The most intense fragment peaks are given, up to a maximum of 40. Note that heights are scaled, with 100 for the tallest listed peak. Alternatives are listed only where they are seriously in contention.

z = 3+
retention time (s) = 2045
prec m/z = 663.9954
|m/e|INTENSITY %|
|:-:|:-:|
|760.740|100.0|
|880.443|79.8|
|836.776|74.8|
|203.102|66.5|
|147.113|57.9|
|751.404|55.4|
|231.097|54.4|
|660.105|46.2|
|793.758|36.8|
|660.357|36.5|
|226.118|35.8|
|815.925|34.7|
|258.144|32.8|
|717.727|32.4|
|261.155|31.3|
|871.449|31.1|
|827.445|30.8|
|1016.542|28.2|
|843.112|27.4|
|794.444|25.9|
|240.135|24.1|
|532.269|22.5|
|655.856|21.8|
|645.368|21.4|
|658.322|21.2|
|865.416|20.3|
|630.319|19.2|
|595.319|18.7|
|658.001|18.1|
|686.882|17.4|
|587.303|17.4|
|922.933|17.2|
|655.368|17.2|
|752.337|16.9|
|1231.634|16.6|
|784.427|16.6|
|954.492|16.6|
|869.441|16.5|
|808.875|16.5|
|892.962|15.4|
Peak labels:
m/z 147.113: y(1) +K
m/z 261.155: y(2) +N
m/z 686.882: y(12)(2+)
m/z 751.404: y(13)(2+) +E
m/z 815.925: y(14)(2+) +E
m/z 880.443: y(15)(2+) +E
m/z 587.303: y(15)(3+)
m/z 231.097: b(2) +TE
m/z 752.337: b(13)(2+)
m/z 808.875: b(14)(2+) +L
m/z 865.416: b(15)(2+) +L
m/z 871.449: y(15)-H2O(2+)
m/z 203.102: a(2)
m/z 658.001: parent-H2O(3+)
m/z 658.322: parent-NH3(3+)
m/z 240.135: int. EK-H2O
m/z 258.144: int. EK
Best hit: TEEEEKEDRAAQSLLNK
Posterior probability: 99%
Modifications: none | Precursor mass error: -0.4 ppm | Source protein: ATP-dependent RNA helicase DDX19A (Ddx19a, Q61655) | Location: 47-63 | Species: Mus musculus | Measured neutral mass: 1988.964 Da | Residues the ladder does not order: T1-E2, K6-S13

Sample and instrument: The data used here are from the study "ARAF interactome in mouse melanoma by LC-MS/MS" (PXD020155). Sample species: Mus musculus. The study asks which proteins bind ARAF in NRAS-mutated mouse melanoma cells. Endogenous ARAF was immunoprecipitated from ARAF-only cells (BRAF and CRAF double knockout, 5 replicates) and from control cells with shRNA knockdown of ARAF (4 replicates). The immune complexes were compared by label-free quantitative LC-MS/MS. Sample conditions: strain: NRAS-mutated mouse melanoma cells; material: cultured melanoma cells; medium: HAM F-12 with 10% fetal bovine serum; extract: anti-ARAF immunoprecipitation, on-bead tryptic digest. Protease for the digest: trypsin. Mass spectrometer: Q Exactive HF-X. Fragmentation method: HCD.